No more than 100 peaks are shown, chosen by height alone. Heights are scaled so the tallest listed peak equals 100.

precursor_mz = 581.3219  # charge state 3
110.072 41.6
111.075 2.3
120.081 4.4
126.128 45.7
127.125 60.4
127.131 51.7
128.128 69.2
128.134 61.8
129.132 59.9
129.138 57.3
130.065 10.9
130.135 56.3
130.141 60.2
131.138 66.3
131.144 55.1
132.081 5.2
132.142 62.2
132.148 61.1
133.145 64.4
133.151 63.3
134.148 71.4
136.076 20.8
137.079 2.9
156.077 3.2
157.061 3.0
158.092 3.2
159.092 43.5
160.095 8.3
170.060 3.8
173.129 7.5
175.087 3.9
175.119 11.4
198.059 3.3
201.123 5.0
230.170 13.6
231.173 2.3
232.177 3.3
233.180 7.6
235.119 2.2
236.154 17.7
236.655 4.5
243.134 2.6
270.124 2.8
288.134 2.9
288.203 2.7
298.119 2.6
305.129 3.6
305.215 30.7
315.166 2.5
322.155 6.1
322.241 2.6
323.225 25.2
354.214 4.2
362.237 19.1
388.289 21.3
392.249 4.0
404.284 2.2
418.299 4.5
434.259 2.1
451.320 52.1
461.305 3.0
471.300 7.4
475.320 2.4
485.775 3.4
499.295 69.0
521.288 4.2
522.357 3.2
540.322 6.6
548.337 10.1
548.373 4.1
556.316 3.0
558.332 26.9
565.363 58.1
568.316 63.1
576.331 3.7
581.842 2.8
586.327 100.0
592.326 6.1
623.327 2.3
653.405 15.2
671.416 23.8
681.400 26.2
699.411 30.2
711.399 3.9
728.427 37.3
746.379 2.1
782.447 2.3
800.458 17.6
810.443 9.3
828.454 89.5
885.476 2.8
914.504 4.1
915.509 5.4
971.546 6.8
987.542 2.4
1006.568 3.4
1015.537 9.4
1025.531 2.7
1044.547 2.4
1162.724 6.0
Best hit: [TMTpro]-GHSLEWYNK[TMTpro]
Confidence: secure
Modifications: a TMTpro tag on the N-terminus and a TMTpro tag on K9 | Bonds covered: 8 of 8 | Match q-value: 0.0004 | Protein: StAR-related lipid transfer protein 13 (STARD13, A0A9F2NP48) | Position in protein: 1083-1091 | Taxon: Python bivittatus | Observed mass: 1740.944 Da
Interpreted peaks:
- 586.33: b3
- 828.45: b5
- 134.15: tag reporter
- 128.13: tag reporter
- 499.30: b2
- 131.14: tag reporter
- 133.15: tag reporter
- 133.15: tag reporter
- 568.32: b3-H2O
- 132.14: tag reporter
- 128.13: tag reporter
- 132.15: tag reporter
- 127.13: tag reporter
- 130.14: tag reporter
- 129.13: tag reporter
- 565.36: y2
- 129.14: tag reporter
- 130.14: tag reporter
- 131.14: tag reporter
- 451.32: y1
- 127.13: tag reporter
- 126.13: tag reporter
- 159.09: imm W
- 110.07: imm H
- 728.43: y3
- 305.22: cleaved tag
- 699.41: b4
- 558.33: a3
- 681.40: b4-H2O
- 671.42: a4
- 136.08: imm Y
- 362.24: b1
- 800.46: a5
- 548.34: y2-NH3
- 810.44: b5-H2O
- 160.10: imm W iso1
- 173.13: internal SL-CO
- 471.30: a2
- 201.12: internal SL
- 914.50: y4
- 711.40: y3-NH3
- 137.08: imm Y iso1
- 1025.53: y5-H2O
- 243.13: internal LE
- 111.08: imm H iso1

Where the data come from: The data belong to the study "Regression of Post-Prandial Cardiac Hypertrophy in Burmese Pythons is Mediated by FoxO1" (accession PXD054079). The sample was sourced from Python bivittatus. Experimental condition: material: heart ventricle tissue; mixed: pooled feeding timepoints (TMT multiplex). Peptides were generated by digestion with trypsin. Note that the instrument was Q Exactive HF-X. Note that fragments of known charge are reported as if singly charged.